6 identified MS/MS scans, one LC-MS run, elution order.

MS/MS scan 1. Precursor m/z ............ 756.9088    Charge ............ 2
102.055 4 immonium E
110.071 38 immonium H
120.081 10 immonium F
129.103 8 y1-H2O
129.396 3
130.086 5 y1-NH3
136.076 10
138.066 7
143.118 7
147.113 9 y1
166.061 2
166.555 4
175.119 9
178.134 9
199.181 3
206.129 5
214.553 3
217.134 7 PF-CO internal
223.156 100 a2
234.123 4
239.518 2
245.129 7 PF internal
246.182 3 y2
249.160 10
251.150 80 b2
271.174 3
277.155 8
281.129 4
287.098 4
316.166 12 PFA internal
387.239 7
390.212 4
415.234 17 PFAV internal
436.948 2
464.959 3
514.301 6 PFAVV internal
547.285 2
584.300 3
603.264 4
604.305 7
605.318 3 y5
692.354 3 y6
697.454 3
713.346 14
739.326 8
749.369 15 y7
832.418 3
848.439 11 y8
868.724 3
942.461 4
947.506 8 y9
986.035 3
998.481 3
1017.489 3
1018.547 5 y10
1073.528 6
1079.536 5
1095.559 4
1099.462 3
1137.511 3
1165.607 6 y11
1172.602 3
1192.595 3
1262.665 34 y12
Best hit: HLPFAVVGSTEEVK
Probability correct: 99%
PTMs: none
Monoisotopic mass: 1511.7984 Da
Mass error: +3.1 ppm
Residues the ladder does not order: H1-L2, T10-E12

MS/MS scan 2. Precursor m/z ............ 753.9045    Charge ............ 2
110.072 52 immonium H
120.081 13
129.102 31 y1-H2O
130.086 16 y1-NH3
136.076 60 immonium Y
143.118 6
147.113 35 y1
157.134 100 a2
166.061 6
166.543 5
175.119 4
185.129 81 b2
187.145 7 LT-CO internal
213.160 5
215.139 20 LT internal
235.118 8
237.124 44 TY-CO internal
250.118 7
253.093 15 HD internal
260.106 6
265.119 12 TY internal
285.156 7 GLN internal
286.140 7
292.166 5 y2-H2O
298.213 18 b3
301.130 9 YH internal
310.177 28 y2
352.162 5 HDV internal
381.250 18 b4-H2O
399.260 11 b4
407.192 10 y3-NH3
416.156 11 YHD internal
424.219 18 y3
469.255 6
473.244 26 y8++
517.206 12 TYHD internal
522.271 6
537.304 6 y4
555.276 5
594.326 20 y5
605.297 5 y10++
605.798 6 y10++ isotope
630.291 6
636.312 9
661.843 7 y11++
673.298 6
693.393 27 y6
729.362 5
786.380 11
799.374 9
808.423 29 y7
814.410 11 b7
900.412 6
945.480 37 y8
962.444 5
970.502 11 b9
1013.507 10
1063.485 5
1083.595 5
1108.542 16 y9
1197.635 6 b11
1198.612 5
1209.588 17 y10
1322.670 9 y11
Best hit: AILTYHDVGLNYK
Probability correct: 99%
PTMs: none
Monoisotopic mass: 1505.7878 Da
Mass error: +4.4 ppm
Residues the ladder does not order: A1-I2

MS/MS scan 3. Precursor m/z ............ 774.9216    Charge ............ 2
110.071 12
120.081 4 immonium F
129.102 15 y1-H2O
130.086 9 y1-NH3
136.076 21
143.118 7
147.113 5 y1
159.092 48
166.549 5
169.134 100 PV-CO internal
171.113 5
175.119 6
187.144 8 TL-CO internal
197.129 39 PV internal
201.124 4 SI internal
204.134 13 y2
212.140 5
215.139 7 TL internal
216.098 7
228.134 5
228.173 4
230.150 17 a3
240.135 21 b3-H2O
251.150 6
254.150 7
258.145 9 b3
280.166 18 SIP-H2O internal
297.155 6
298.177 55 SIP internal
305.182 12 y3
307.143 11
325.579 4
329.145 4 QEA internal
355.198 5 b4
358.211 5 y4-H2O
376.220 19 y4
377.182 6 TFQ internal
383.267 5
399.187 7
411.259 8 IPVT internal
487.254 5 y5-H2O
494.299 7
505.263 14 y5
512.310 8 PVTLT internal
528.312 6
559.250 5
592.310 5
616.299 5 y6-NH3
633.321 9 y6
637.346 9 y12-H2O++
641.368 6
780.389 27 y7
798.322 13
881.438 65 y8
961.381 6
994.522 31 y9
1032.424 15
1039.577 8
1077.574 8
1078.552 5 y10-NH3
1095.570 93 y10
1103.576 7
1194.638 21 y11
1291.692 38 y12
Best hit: GSIPVTLTFQEATGK
Probability correct: 99%
PTMs: none
Monoisotopic mass: 1547.8195 Da
Mass error: +5.9 ppm
Residues the ladder does not order: G1-I3

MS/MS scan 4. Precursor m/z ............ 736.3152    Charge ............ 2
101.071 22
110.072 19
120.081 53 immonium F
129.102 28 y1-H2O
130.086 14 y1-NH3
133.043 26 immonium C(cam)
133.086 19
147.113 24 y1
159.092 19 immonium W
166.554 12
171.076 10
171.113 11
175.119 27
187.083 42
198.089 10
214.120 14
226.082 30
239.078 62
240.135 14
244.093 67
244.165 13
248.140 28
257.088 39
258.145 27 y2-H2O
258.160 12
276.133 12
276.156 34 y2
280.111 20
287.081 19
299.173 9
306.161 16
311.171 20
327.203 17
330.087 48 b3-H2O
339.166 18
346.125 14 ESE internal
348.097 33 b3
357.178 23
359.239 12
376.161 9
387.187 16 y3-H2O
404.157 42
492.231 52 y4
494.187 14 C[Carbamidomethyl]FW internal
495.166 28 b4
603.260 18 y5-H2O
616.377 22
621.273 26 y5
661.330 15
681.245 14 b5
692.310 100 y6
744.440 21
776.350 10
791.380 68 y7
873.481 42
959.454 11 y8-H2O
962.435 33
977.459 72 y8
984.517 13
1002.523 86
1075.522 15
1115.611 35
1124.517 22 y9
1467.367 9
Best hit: [Carbamyl]-GSC[Carbamidomethyl]FWVAESEEK
Probability correct: 99%
PTMs: carbamylation on the N-terminus and carbamidomethylation on C3
Monoisotopic mass: 1470.6085 Da
Mass error: +5.0 ppm
Residues the ladder does not order: G1-C3, S9-E10

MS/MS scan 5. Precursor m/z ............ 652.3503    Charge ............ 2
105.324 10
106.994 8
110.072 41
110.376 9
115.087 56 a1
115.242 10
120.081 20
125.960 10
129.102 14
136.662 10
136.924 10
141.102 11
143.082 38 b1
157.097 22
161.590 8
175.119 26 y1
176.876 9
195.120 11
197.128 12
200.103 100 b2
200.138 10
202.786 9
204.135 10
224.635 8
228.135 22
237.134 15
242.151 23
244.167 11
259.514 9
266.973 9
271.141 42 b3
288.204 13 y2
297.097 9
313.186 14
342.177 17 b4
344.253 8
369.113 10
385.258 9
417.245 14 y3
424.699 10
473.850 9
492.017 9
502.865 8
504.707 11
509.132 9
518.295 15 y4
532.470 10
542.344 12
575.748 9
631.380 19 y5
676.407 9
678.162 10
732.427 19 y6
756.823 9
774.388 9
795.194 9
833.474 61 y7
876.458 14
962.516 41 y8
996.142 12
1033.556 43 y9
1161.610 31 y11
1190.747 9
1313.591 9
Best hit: [Carbamyl]-VGAAETTLTELR
Probability correct: 99%
PTMs: carbamylation on the N-terminus
Monoisotopic mass: 1302.6779 Da
Mass error: +6.2 ppm
Residues the ladder does not order: none

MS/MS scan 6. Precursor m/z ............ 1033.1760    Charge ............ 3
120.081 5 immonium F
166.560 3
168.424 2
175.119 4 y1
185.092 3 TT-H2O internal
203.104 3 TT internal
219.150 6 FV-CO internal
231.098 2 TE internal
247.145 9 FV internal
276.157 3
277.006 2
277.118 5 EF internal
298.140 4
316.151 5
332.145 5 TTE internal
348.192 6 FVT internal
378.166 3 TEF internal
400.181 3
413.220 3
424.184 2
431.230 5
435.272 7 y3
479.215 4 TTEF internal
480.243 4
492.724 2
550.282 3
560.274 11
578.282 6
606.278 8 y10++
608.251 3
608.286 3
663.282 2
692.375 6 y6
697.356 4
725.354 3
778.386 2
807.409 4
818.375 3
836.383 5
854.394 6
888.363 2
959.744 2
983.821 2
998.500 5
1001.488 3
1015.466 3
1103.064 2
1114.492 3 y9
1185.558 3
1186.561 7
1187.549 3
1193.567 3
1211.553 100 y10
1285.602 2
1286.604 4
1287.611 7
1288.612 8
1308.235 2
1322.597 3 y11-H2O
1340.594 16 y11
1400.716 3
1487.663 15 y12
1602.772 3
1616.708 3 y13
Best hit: [Carbamyl]-RHKLAAQGKFVTTEFEPC[Carbamidomethyl]FDAADFIR
Probability correct: 90%
PTMs: carbamylation on the N-terminus and carbamidomethylation on C18
Monoisotopic mass: 3096.5240 Da
Mass error: -5.7 ppm
Residues the ladder does not order: R1-T13, C18-D20, A21-D23, F24-I25

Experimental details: The sample is from Homo sapiens. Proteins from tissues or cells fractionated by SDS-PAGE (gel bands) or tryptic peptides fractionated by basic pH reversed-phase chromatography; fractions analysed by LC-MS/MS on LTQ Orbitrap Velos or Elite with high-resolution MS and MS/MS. Conditions of this sample: clinical group: histologically normal; time: adult; material: kidney; extract: basic reversed-phase peptide fractionation; method: basic reversed-phase fractionation, LTQ Orbitrap Velos; fraction: 14. Fragmentation was carried out by HCD.